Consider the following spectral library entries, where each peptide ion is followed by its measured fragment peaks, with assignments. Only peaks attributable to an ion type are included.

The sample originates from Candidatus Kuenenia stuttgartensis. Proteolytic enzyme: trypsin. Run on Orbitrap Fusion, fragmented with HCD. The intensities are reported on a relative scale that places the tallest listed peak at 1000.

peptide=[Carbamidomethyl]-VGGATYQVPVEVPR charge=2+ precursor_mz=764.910
129.103(284) "a1"
175.120(20) "y1"
186.125(36) "a2"
214.120(144) "b2"
230.115(16) "int(GAT)"
255.147(22) "y2-NH3"
271.142(228) "b3"
272.173(140) "y2"
287.137(15) "int(GGAT)"
292.131(22) "int(YQ)"
314.184(36) "a4"
326.173(18) "int(PVE)"
342.179(182) "b4"
371.242(101) "y3"
375.168(12) "int(TYQ-H2O)"
393.179(32) "int(TYQ)"
415.232(15) "a5"
425.216(231) "b5-H2O"
425.240(28) "int(VPVE)"
443.227(118) "b5"
492.248(13) "int(TYQV)"
500.285(34) "y4"
578.296(19) "a6"
588.281(99) "b6-H2O"
599.354(18) "y5"
606.291(32) "b6"
678.397(12) "y6-H2O"
679.380(17) "y6-NH3"
696.407(1000) "y6"
716.339(34) "b7-H2O"
717.321(16) "b7-NH3"
734.351(122) "b7"
755.909(12) "p-H2O^2+"
795.476(297) "y7"
815.406(20) "b8-H2O"
816.391(10) "b8-NH3"
833.420(74) "b8"
905.525(23) "y8-H2O"
906.509(52) "y8-NH3"
923.536(313) "y8"
1086.599(302) "y9"
1170.624(15) "y10-NH3"
1187.648(285) "y10"
1258.686(58) "y11"
1315.706(136) "y12"
1372.728(167) "y13"
Conf.: 0.85